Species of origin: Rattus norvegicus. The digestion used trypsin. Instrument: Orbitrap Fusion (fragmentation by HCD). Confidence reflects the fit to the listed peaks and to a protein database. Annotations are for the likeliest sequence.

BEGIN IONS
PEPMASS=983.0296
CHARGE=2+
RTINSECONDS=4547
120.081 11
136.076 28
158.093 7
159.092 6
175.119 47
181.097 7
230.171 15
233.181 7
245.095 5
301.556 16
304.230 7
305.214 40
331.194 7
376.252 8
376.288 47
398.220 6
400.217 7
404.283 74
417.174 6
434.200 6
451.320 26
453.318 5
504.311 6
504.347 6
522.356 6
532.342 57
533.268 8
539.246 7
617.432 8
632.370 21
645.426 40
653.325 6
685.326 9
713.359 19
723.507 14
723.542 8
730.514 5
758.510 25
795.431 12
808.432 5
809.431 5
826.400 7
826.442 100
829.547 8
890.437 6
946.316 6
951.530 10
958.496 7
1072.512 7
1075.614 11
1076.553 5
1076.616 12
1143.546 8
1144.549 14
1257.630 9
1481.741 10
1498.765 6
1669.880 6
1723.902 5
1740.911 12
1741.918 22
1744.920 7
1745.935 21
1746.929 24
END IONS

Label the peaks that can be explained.
y1-NH3 158.093; y1 175.119; cleaved tag 305.214; a1 376.288; b1 404.283; y4-NH3 417.174; y4 434.200; a2 504.347; b2 532.342; y5 533.268; a3 617.432; b3 645.426; y7-CH4SO 713.359; a4 730.514; b4 758.510; y8-CH4SO 826.442; b5 829.547; y8 890.437; y10-CH4SO 1072.512; b7 1075.614; b7 13C 1076.616; y11-CH4SO 1143.546

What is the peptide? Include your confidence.
(+304.21)-VQLIAMDLPM(+15.99)VSGDR
How sure: very strong

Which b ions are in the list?
b1, b2, b3, b4, b5 and b7.